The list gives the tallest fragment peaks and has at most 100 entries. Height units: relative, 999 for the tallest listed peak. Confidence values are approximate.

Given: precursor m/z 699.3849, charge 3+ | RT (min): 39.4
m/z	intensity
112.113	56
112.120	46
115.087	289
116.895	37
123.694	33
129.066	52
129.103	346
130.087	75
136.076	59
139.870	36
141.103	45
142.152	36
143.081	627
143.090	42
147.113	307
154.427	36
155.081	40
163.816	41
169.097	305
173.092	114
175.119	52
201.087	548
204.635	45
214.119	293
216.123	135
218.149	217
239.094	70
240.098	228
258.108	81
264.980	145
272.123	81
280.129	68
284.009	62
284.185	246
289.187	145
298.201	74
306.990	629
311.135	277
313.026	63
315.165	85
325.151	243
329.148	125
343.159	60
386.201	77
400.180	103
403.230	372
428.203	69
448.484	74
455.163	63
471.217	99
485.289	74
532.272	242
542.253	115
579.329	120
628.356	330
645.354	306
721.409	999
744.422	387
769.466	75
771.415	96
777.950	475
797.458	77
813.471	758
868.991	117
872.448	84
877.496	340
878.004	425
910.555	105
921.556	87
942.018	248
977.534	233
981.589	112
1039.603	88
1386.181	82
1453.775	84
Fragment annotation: [(147.113, "y1+"), (218.149, "y2+"), (289.187, "y3+"), (403.230, "y4+"), (532.272, "y5+"), (645.354, "y6+"), (744.422, "y7+"), (628.356, "y11++"), (721.409, "y13++"), (777.950, "y14++"), (813.471, "y15++"), (877.496, "y16++"), (942.018, "y17++"), (977.534, "y18++"), (143.081, "b2+"), (214.119, "b3+"), (343.159, "b4+"), (471.217, "b5+"), (542.253, "b6+"), (129.103, "y1-H2O+"), (130.087, "y1-NH3+"), (386.201, "y4-NH3+"), (868.991, "y16-NH3++"), (325.151, "b4-H2O+"), (115.087, "a2+"), (315.165, "a4+"), (173.092, "int AE-CO"), (201.087, "int AE"), (240.098, "int EQ-H2O"), (258.108, "int EQ"), (272.123, "int AAE"), (311.135, "int AEQ-H2O"), (329.148, "int AEQ"), (400.180, "int AAEQ"), (878.004, "y16++ isotope")]
Proposed sequence: AAAEQAISVRQQVVLENAAK
Conf.: 99%
PTMs: none
Chemical formula: C89H154N28O30
Mass error: -2.7 ppm
Matched intensity: 72%
From protein: Exosome complex component 10 (EXOSC10, Q01780)
Taxon: Homo sapiens
Residues the ladder does not order: S8-V9, R10-V13

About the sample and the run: Organism: Homo sapiens. Protein cleavage by trypsin. Acquired with HCD fragmentation.